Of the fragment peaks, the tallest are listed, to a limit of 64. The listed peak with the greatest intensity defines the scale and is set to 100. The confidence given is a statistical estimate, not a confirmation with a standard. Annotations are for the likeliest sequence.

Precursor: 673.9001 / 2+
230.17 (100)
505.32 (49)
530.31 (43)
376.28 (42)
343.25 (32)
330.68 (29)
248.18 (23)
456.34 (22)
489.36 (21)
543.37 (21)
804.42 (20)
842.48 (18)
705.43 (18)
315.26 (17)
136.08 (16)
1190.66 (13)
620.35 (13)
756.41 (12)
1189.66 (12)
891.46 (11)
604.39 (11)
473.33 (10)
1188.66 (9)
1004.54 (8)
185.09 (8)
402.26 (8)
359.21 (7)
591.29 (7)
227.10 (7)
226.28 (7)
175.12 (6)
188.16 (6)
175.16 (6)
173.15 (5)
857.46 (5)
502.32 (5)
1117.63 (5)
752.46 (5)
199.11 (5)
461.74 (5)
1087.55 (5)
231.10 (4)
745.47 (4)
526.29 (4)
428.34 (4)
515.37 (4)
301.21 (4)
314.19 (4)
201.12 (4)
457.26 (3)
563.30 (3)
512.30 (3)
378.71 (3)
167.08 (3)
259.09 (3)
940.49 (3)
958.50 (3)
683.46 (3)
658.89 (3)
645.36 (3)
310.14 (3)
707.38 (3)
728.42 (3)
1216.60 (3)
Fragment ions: 376.28 -> y1 +K(tmt); 505.32 -> y2 +E; 620.35 -> y3 +N(deam); 707.38 -> y4 +S; 804.42 -> y5 +P; 891.46 -> y6 +S; 1004.54 -> y7 +L; 343.25 -> b1 +(tmt)-L; 456.34 -> b2 +L; 543.37 -> b3 +S; 842.48 -> b6 +PSN(deam); 315.26 -> a1; 428.34 -> a2; 515.37 -> a3; 230.17 -> whole tag
Likeliest peptide: (tmt)-LLSPSN(deam)EK(tmt), 0.99
Precursor error: -0.2 ppm | Share of listed intensity explained: 48% | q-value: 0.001 | Observed mass: 1345.786 Da | Residues whose order the peaks leave open: none

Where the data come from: Taxonomy: Homo sapiens. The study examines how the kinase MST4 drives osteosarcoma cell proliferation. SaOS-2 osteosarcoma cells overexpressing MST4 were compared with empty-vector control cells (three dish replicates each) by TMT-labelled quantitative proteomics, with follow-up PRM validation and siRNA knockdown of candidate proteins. Experimental condition: strain: SaOS-2; material: osteosarcoma cells; tmt mix: MST4 overexpression and empty vector control, three replicates each. The protease used was trypsin. Acquired on Orbitrap Fusion with HCD.